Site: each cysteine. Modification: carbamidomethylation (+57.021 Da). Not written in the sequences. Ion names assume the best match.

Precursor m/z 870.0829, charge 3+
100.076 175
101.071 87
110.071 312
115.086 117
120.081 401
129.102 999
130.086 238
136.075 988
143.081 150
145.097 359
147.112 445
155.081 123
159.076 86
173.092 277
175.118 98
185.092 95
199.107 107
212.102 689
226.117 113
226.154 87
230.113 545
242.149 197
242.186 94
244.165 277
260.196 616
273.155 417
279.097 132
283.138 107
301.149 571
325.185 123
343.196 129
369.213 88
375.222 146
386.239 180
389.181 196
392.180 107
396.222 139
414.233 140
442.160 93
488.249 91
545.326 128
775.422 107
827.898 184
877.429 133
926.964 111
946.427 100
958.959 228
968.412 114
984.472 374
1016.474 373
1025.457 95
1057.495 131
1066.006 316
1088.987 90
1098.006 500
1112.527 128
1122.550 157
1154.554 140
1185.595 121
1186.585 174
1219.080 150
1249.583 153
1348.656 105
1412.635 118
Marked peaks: 147.112 -> y1 +K | 260.196 -> y2 +L | 375.222 -> y3 +D | 545.326 -> y5 +GL | 984.472 -> y8 +EYM(+15.99) | 1112.527 -> y9 +Q | 1249.583 -> y10 +H | 1412.635 -> y11 +Y | 827.898 -> y13^2 +NK | 1016.474 -> y16^2 +DYV | 1098.006 -> y17^2 +Y | 1154.554 -> y18^2 +L | 173.092 -> b2 +AT | 230.113 -> b3 +G | 301.149 -> b4 +A | 414.233 -> b5 +L | 129.102 -> y1-H2O | 130.086 -> y1-NH3 | 242.186 -> y2-H2O | 1348.656 -> y11-CH4SO | 1066.006 -> y17-CH4SO^2 | 1088.987 -> y17-H2O^2 | 1122.550 -> y18-CH4SO^2 | 155.081 -> b2-H2O | 212.102 -> b3-H2O | 283.138 -> b4-H2O | 396.222 -> b5-H2O | 145.097 -> a2 | 273.155 -> a4 | 386.239 -> a5 | 159.076 -> int(TG) | 242.149 -> int(GAL) | 279.097 -> int(YD) | 343.196 -> int(TGAL) | 392.180 -> int(LYD) | 442.160 -> int(YDY) | 101.071 -> imm Q | 110.071 -> imm H | 136.075 -> imm Y
Call: ATGALYDYVNKYHQEYM(+15.99)GLDLK, secure
Molecular formula: C118H174N28O37S
Monoisotopic mass: 2607.2315 Da
Error: -1.8 ppm
Matched intensity: 75%
Measured neutral mass: 2607.227 Da

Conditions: Protease used: trypsin. Source instrument: Q Exactive HF-X.